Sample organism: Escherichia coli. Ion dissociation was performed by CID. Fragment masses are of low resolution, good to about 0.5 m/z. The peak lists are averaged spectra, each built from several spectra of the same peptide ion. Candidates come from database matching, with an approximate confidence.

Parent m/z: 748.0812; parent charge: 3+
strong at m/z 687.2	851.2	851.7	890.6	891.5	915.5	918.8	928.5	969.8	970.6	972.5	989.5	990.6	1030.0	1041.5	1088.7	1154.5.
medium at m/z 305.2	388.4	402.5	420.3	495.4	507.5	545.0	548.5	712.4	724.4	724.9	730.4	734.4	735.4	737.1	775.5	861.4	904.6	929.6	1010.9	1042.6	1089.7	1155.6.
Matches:
1. ALNDKGITDILVVDNLKDGTK (confidence 0.99)
Modifications: none
Elemental formula: C97H168N26O34
Monoisotopic mass: 2241.2216 Da
Intensity explained: 70%
Bond coverage: 14 of 20
Protein match: ADP-L-glycero-D-manno-heptose-6-epimerase (hldD, P67910)
Residues: 18-38
Protein's organism: Escherichia coli
Residues the ladder does not order: A1-L2, G6-I7, T8-D9, N15-L16, G19-K21
Labelled peaks: 305.2 is y3; 388.4 is y7²⁺; 420.3 is y4; 495.4 is y9²⁺; 545.0 is y10²⁺; 548.5 is y5; 712.4 is b7; 734.4 is b14²⁺; 775.5 is y7; 851.2 is y16²⁺; 890.6 is y8; 891.5 is y8 iso1; 915.5 is y17²⁺; 928.5 is b9; 929.6 is b9 iso1; 969.8 is b18²⁺; 972.5 is y18²⁺; 989.5 is y9; 990.6 is y9 iso1; 1030.0 is y19²⁺; 1041.5 is b10; 1042.6 is b10 iso1; 1088.7 is y10; 1089.7 is y10 iso1; 1154.5 is b11; 1155.6 is b11 iso1